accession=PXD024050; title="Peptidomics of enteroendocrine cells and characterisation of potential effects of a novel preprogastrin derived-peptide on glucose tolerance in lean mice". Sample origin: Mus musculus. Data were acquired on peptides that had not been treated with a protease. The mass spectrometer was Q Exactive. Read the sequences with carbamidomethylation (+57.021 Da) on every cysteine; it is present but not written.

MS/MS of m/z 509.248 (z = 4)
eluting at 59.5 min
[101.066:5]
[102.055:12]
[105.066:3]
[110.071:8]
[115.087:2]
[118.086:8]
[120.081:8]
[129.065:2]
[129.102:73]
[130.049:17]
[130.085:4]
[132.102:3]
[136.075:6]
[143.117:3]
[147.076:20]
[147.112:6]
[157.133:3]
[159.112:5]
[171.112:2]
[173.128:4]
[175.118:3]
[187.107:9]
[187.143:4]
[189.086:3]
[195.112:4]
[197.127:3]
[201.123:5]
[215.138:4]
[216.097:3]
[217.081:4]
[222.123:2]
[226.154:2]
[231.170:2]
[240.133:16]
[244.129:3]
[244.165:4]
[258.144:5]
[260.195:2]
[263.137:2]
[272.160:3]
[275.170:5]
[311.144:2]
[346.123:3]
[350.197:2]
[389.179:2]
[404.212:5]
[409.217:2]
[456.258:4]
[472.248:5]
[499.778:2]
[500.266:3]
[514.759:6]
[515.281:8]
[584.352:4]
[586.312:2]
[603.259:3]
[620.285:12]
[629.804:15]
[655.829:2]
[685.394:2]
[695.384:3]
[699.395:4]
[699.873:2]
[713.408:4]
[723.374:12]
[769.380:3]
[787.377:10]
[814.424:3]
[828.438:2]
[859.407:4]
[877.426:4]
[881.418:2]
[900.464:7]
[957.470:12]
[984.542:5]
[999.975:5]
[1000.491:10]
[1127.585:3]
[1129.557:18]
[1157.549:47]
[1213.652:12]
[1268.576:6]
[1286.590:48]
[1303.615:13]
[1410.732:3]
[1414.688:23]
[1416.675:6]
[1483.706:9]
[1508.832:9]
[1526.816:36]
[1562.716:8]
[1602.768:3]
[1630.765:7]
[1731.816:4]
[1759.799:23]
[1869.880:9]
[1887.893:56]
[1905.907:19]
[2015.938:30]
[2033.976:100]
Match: SVREAREEAEEKSEEKQ
Confidence in the match: 99%
Modified residues: none
Formula: C81H136N26O35
Bonds covered: 11 of 16
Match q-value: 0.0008
Protein match: Ran-specific GTPase-activating protein (Ranbp1, P34022)
Position in protein: 187-203
Organism: Mus musculus
Neutral mass: 2032.963 Da
Order taken from the database: S1-V2, R3-E4, A5-R6, S13-E14
Annotated peaks: 147.076 (y_1 +Q), 275.170 (y_2 +K), 404.212 (y_3 +E), 620.285 (y_5 +SE), 877.426 (y_7 +EK), 1562.716 (y_13), 187.107 (b_2 +SV), 472.248 (b_4 +RE), 699.395 (b_6 +AR), 350.197 (b_6 2+), 957.470 (b_8 +EE), 514.759 (b_9 2+ +A), 1157.549 (b_10 +E), 1286.590 (b_11 +E), 1414.688 (b_12 +K), 1630.765 (b_14 +SE), 1759.799 (b_15 +E), 1887.893 (b_16 +K), 129.065 (y_1-H2O), 130.049 (y_1-NH3), 258.144 (y_2-NH3), 603.259 (y_5-NH3), 859.407 (y_7-H2O), 1268.576 (b_11-H2O), 1483.706 (b_13-H2O), 1869.880 (b_16-H2O), 159.112 (a_2), 1129.557 (a_10), 1602.768 (a_14), 1731.816 (a_15), 2033.976 (p), 346.123 (int. SEE), 456.258 (int. VREA), 102.055 (imm E)